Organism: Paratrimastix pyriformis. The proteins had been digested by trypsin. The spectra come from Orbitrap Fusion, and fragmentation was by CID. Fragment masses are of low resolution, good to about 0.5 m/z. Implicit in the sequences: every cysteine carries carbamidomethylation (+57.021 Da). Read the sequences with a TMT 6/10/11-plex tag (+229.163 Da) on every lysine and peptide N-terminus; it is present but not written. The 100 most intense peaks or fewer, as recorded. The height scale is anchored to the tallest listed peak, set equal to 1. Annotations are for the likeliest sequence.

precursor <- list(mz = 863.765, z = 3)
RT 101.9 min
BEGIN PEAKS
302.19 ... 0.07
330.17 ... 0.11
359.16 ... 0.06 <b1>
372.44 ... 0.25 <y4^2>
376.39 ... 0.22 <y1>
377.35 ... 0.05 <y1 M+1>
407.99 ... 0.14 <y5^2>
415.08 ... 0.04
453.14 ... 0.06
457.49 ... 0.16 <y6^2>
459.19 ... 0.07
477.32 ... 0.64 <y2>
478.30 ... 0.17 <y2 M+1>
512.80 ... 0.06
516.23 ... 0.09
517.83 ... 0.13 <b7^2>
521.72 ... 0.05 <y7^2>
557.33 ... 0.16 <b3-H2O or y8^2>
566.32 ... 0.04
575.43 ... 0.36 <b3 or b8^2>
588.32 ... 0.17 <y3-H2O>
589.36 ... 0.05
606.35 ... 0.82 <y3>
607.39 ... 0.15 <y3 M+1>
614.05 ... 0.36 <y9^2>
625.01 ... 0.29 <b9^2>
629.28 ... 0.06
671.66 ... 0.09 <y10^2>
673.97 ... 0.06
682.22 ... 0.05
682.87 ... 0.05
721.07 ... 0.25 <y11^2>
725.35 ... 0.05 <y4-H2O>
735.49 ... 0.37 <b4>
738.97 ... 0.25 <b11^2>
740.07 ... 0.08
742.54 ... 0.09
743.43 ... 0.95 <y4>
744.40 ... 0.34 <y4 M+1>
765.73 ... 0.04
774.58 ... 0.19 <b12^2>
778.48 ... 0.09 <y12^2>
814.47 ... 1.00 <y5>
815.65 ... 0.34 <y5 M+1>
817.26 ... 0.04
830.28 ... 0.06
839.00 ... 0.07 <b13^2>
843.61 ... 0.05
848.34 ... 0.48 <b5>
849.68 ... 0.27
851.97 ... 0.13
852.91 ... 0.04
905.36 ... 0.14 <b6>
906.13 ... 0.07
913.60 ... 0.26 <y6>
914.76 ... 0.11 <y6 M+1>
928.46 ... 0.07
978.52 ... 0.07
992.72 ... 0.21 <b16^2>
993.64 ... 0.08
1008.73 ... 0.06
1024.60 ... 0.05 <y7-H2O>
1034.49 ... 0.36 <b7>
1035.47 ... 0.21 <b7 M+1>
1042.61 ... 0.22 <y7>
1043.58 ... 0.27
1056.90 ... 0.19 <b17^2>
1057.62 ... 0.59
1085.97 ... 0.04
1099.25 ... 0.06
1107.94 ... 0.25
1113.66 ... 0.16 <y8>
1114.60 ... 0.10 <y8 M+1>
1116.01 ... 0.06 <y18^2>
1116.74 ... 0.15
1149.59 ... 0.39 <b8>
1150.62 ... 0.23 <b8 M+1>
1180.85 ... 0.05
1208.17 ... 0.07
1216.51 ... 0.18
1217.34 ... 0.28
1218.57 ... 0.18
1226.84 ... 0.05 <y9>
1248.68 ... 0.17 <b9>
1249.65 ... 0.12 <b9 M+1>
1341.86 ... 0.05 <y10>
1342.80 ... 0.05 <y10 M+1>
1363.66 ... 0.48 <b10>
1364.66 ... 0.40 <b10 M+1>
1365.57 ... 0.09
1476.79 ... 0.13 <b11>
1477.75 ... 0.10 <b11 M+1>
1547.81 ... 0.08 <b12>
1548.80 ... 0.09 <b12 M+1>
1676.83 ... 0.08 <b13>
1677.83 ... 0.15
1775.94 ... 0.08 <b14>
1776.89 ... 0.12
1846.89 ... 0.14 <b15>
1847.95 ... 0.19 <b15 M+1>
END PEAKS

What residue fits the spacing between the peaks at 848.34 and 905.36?
The two peaks differ by 57.02; this matches glycine (G), residue mass 57.02.

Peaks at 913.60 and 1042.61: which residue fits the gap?
The separation is 129.01, consistent with glutamate (E) at residue mass 129.04.

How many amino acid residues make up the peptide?
19 residues long.

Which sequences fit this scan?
{"ESECLGEDVDLAEVAHETK": "almost certain, 99%"}

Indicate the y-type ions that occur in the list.
y1, y2, y3, y4, y5, y6, y7, y8, y9, y10, y11, y12 and y18.

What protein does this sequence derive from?
Vesicle-fusing ATPase (PAPYR_9961, A0ABQ8U9R8), residues 24 to 42.

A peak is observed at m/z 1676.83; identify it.
What appears at m/z 1676.83 is b13, namely the first 13 residues (ESECLGEDVDLAE), charge 1+.

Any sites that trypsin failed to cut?
Count: 0.